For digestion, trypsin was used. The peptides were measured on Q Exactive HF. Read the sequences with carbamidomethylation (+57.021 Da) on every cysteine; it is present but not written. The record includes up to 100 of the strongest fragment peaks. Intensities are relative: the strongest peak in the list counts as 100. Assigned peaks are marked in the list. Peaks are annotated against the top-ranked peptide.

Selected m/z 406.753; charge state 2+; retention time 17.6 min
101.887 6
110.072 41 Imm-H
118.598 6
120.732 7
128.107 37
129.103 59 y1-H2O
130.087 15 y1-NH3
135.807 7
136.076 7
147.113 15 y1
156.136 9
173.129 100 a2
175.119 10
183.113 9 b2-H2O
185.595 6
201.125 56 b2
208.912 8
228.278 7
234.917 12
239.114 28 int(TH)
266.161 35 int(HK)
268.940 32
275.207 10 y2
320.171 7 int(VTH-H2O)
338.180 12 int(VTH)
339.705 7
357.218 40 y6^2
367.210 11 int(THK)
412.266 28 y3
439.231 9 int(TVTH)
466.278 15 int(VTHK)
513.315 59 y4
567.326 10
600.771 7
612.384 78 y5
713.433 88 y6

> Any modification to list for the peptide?
Nope.

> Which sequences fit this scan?
VTVTHKK
Estimated confidence: 99%

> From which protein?
TBC1 domain family member 4 (TBC1D4, O60343), residues 210 to 216.